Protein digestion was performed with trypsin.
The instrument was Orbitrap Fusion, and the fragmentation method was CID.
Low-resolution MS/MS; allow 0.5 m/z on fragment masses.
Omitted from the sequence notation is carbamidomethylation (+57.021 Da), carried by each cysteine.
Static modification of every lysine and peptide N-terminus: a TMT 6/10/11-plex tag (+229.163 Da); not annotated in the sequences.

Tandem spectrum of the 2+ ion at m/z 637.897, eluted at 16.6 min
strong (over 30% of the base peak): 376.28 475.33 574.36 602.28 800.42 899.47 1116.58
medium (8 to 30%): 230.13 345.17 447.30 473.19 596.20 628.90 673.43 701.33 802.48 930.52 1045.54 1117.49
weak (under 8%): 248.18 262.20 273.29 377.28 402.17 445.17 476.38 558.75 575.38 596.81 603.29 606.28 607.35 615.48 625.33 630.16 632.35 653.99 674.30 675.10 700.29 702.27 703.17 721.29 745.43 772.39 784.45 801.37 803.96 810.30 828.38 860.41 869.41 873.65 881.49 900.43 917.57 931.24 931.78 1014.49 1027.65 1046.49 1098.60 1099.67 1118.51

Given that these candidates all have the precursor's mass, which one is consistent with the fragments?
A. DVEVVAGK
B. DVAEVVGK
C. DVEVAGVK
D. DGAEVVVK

Candidate D. A count of matched b and y ions gives 6 for A, 4 for B, 8 for C and 14 for D.

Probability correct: 0.99
Explained peaks: b1 345.17; y1 376.28; y1 isotope 377.28; b2 402.17; a3 445.17; b3 473.19; y2 475.33; y2 isotope 476.38; y3 574.36; y3 isotope 575.38; b4 602.28; b4 isotope 603.29; precursor-H2O++ 628.90; y4 673.43; y4 isotope 674.30; b5 701.33; b5 isotope 702.27; a6 772.39; y5-H2O 784.45; b6 800.42; b6 isotope 801.37; y5 802.48; y6 873.65; b7-H2O 881.49; b7 899.47; b7 isotope 900.43; y7 930.52